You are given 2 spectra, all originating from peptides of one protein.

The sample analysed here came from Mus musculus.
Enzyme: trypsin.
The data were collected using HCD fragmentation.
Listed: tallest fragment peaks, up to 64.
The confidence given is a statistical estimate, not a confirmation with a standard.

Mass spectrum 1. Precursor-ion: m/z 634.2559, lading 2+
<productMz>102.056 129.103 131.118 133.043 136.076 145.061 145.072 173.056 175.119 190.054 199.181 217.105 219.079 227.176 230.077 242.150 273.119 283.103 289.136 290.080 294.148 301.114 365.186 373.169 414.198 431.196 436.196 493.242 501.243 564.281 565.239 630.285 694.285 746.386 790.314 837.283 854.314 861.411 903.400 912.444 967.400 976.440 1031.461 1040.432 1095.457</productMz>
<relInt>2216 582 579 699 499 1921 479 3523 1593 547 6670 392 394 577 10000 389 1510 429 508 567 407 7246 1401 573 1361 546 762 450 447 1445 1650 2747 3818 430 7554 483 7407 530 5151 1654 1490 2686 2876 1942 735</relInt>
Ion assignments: [(102.056, "imm E"), (133.043, "imm C(cam)"), (145.061, "a1"), (173.056, "b1"), (175.119, "y1"), (230.077, "b2"), (242.150, "internal GAL"), (273.119, "a3"), (283.103, "b3-H2O"), (290.080, "internal C[Carbamidomethyl]E"), (301.114, "b3"), (414.198, "b4"), (436.196, "y3"), (501.243, "y4-CH4SO"), (565.239, "y4"), (630.285, "y5-CH4SO"), (694.285, "y5"), (790.314, "y6-CH4SO"), (837.283, "y6-NH3"), (854.314, "y6"), (903.400, "y7-CH4SO"), (967.400, "y7"), (1031.461, "y9-CH4SO"), (1095.457, "y9")]
Possible peptides:
#1 [Carbamyl]-EGALC[Carbamidomethyl]EENM[Oxidation]R (90%)

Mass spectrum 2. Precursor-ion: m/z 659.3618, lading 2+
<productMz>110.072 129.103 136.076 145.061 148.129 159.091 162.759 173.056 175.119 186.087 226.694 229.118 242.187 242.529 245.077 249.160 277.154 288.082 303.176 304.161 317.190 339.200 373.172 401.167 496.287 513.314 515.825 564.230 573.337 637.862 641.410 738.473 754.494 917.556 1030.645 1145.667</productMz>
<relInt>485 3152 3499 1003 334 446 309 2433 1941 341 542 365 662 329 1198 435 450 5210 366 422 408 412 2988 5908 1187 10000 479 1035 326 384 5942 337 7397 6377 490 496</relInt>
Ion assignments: [(136.076, "imm Y"), (145.061, "a1"), (173.056, "b1"), (175.119, "y1"), (229.118, "internal DL"), (242.187, "internal LK"), (249.160, "internal LY-CO"), (277.154, "internal LY"), (288.082, "b2"), (303.176, "y2"), (373.172, "a3"), (401.167, "b3"), (496.287, "y4-NH3"), (513.314, "y4"), (515.825, "y8²⁺"), (564.230, "b4"), (573.337, "y9²⁺"), (641.410, "y5"), (754.494, "y6"), (917.556, "y7"), (1030.645, "y8"), (1145.667, "y9")]
Possible peptides:
#1 [Carbamyl]-EDLYLKPIQR (90%)

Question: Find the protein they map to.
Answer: Elongation factor 2 (Eef2, P58252).

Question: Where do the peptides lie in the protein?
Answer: EDLYLKPIQR (440-449), EGALCEENMR (689-698).

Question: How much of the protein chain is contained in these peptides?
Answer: Of 858 residues, they cover 20 (2%).